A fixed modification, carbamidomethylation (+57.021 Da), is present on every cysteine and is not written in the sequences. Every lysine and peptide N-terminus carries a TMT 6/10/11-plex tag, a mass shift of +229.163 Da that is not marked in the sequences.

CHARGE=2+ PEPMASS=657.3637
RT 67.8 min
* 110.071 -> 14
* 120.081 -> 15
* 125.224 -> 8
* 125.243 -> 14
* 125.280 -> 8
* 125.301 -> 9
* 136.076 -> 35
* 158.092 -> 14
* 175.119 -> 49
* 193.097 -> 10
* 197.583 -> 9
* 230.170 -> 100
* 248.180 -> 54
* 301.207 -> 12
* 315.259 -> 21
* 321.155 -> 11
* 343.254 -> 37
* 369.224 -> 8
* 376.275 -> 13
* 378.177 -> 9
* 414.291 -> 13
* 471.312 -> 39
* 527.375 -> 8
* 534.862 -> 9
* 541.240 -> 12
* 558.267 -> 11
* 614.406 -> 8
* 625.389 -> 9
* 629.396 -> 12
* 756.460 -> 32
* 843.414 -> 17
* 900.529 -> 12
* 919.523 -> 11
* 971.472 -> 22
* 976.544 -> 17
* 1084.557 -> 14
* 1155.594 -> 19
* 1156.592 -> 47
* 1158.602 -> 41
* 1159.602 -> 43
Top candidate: LQWVYGYR, 0.99
Modified residues: only the fixed ones
Chemical formula: C61[13C]4H93N14[15N]O14
Mass error: -0.2 ppm
Cleavages seen: 6 of 7
Peak labels: 175.119 -> y1 | 558.267 -> y4 | 843.414 -> y6 | 971.472 -> y7 | 343.254 -> b1 | 471.312 -> b2 | 756.460 -> b4 | 919.523 -> b5 | 976.544 -> b6 | 158.092 -> y1-NH3 | 321.155 -> y2-NH3 | 378.177 -> y3-NH3 | 541.240 -> y4-NH3 | 315.259 -> a1 | 629.396 -> a3 | 136.076 -> imm(Y) | 230.170 -> whole tag

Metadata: Sampled organism(s): Gadus morhua. Experimental condition: material: liver. The enzyme used for digestion was trypsin. The instrument in this experiment was Q Exactive; ions were fragmented by HCD.